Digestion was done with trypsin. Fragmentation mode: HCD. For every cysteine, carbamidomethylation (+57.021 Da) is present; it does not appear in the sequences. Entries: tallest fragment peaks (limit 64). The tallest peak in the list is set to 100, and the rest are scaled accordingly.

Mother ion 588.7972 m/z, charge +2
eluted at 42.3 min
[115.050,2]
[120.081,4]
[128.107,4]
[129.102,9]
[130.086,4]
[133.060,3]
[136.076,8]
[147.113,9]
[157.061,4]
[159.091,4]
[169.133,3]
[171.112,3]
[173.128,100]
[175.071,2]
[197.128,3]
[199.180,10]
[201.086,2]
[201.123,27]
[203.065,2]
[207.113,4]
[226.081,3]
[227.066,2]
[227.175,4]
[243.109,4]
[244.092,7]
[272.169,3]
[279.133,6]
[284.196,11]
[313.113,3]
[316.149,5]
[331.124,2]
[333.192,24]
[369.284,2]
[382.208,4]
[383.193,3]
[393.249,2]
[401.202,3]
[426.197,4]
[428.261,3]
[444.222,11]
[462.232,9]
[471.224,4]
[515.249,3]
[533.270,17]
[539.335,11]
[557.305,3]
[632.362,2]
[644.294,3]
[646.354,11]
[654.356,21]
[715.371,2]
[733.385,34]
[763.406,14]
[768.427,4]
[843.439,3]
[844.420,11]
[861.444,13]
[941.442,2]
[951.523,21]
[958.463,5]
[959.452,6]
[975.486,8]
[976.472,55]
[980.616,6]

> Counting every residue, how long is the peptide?
The peptide has 10 residues.

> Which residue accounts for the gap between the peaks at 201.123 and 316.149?
That is a gap of 115.026, so it matches asparagine (N) with deamidation (residue mass 115.027).

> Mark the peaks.
129.10 y1-H2O, 130.09 y1-NH3, 147.11 y1, 159.09 imm. W, 173.13 a2, 201.09 int. AE, 201.12 b2, 244.09 int. N(deam)Q, 313.11 int. N(deam)QS-H2O, 316.15 b3, 331.12 int. N(deam)QS, 333.19 y2, 401.20 int. SLAE, 426.20 b4-H2O, 444.22 y3-H2O, 462.23 y3, 533.27 y4, 646.35 y5, 733.39 y6, 843.44 y7-H2O, 861.44 y7, 958.46 y8-H2O, 959.45 y8-NH3, 976.47 y8

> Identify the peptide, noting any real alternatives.
SLN(deam)QSLAEWK - 99%

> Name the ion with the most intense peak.
Identity of m/z 173.128: a2 - the first 2 residues (SL), charge 1+, minus CO.